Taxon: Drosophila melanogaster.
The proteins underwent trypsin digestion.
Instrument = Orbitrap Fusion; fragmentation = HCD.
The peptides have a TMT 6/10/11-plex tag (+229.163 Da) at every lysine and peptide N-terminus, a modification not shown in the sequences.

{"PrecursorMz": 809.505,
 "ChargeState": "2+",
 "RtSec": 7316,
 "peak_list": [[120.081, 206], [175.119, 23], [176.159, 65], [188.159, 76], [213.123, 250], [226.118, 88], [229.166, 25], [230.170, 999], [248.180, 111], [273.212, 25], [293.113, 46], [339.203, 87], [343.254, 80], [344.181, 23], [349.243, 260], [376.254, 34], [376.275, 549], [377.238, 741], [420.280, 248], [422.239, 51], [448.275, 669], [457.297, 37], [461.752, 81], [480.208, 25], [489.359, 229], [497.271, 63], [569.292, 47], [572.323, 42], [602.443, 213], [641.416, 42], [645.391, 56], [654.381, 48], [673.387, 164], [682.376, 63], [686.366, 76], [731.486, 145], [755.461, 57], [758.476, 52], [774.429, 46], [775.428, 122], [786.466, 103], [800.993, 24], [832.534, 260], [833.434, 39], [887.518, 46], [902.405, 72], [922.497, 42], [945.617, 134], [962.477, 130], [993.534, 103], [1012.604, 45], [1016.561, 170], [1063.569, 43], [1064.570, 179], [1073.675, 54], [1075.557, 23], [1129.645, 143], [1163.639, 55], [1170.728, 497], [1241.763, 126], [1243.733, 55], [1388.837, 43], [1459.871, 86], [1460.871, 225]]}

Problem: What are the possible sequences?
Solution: FAPQLTELLK - 99%

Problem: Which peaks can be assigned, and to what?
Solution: {"imm(F)": 120.081, "internal PQ": 226.118, "tag ion": 230.170, "internal PQL": 339.203, "internal LTE": 344.181, "a1": 349.243, "y1": 376.275, "b1": 377.238, "a2": 420.280, "b2": 448.275, "y2": 489.359, "internal PQLTE": 569.292, "y3": 602.443, "a4": 645.391, "b4": 673.387, "internal PQLTEL": 682.376, "y4": 731.486, "a5": 758.476, "b5": 786.466, "p-NH3^2": 800.993, "y5": 832.534, "b6": 887.518, "y6": 945.617, "b7": 1016.561, "y7": 1073.675, "b8": 1129.645, "y8": 1170.728, "y9": 1241.763}

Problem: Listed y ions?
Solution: y1, y2, y3, y4, y5, y6, y7, y8 and y9.